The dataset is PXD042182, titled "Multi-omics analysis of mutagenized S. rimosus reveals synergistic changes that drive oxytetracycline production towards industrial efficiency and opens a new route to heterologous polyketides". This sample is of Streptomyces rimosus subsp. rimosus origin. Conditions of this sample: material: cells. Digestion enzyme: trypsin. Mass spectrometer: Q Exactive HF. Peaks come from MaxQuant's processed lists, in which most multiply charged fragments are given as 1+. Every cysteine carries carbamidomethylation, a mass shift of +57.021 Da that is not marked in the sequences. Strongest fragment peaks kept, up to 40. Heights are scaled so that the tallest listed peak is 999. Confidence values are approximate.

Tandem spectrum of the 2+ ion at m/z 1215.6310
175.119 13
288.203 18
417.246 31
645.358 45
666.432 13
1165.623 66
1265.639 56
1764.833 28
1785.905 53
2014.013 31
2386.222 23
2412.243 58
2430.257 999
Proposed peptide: VPVTLRPSAEDGTYALDLDELR (0.90)
Mods: none; Chemical formula: C106H172N28O37; Calculated mass: 2429.2438 Da; Precursor error: +1.5 ppm; Intensity explained: 94%; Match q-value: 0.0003; Protein match: N-succinyldiaminopimelate aminotransferase DapC (dapC, A0ABY3Z2N7); Location: 142-163; Order taken from the database: V1-R6, P7-D11, G12-D17, L18-D19
Explained peaks: y1+ at 175.119, y2+ at 288.203, y3+ at 417.246, y5+ at 645.358, y11+ at 1265.639, y16+ at 1764.833, b6+ at 666.432, b11+ at 1165.623, b17+ at 1785.905, b19+ at 2014.013, precursor+ at 2430.257